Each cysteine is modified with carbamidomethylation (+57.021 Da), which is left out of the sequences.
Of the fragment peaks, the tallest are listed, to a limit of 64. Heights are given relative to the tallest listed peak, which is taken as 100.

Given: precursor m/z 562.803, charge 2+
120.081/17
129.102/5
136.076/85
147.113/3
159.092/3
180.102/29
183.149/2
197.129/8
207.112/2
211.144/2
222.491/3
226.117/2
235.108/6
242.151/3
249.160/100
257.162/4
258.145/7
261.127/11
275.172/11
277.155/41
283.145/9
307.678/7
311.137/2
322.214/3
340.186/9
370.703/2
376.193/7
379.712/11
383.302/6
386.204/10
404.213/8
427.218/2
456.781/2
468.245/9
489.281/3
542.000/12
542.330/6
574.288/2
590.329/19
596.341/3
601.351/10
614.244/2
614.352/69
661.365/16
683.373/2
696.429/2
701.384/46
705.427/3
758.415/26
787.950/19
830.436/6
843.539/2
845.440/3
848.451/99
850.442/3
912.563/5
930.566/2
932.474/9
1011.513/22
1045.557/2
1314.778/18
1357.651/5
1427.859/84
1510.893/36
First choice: LYFSPLEQK [99%]
Chemical formula: C54H81N11O15
Calculated monoisotopic mass: 1123.5914 Da
Explained intensity: 61%
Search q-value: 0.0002
Assigned peaks: 147.11 = y1 | 275.17 = y2 | 404.21 = y3 | 614.35 = y5 | 307.68 = y5^2 | 701.38 = y6 | 848.45 = y7 | 1011.51 = y8 | 277.16 = b2 | 850.44 = b7 | 129.10 = y1-H2O | 257.16 = y2-H2O | 258.15 = y2-NH3 | 386.20 = y3-H2O | 596.34 = y5-H2O | 683.37 = y6-H2O | 830.44 = y7-H2O | 249.16 = a2 | 183.15 = int. PL-CO | 207.11 = int. FS-CO | 211.14 = int. PL | 235.11 = int. FS | 283.15 = int. YF-CO | 311.14 = int. YF | 340.19 = int. PLE | 427.22 = int. SPLE | 468.25 = int. PLEQ | 120.08 = F immonium | 136.08 = Y immonium

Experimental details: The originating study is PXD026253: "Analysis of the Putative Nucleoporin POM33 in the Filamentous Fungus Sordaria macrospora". Sample from Sordaria macrospora. Sample details: material: mycelium; medium: biomalt maize medium (BMM), liquid; time: 3 days growth; extract: anti-TagRFP-T pulldown, in-gel tryptic digest. For digestion, trypsin was used. The peptides were measured on Q Exactive HF. Where isotope peaks gave a fragment's charge, it was converted to its singly charged m/z.